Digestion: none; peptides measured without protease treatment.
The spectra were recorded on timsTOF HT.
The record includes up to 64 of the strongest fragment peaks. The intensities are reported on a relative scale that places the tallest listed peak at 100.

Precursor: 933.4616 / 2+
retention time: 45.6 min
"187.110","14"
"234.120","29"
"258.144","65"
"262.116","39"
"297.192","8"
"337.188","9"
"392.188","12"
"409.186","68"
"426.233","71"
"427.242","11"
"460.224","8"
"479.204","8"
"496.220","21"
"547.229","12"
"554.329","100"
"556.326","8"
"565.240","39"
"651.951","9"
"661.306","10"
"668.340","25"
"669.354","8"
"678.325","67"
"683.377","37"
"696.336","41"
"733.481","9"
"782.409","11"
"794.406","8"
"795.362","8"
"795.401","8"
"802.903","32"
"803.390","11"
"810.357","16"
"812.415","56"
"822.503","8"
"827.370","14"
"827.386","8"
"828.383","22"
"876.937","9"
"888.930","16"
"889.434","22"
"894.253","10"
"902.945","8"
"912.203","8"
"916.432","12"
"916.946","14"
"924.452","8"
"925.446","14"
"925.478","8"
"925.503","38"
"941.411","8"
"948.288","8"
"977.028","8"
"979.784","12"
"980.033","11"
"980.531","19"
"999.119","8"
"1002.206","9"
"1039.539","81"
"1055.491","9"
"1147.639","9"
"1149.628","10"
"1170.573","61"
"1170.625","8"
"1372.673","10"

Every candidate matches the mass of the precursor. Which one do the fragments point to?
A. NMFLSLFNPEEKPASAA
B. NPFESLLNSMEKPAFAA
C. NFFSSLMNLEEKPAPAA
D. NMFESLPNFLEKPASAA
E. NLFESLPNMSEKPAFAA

C = NFFSSLMNLEEKPAPAA. Ion types: b and y; matched: 1 for A, 1 for B, 16 for C, 1 for D and 1 for E.

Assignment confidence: confident
Peak identities: 234.12 (a2+); 258.14 (y3+); 262.12 (b2+); 297.19 (internal KPA); 337.19 (internal PAPA); 409.19 (b3+); 426.23 (y5+); 496.22 (b4+); 554.33 (y6+); 565.24 (b5-H2O+); 668.34 (a6+); 678.33 (b6-H2O+); 683.38 (y7+); 696.34 (b6+); 794.41 (y8-H2O+); 795.40 (y8-NH3+); 802.90 (y15++); 810.36 (b7-NH3+); 812.42 (y8+); 827.37 (b7+); 888.93 (b16++); 889.43 (b16++ isotope); 924.45 (precursor-H2O++); 925.50 (y9+); 941.41 (b8+); 1039.54 (y10+); 1170.57 (y11+)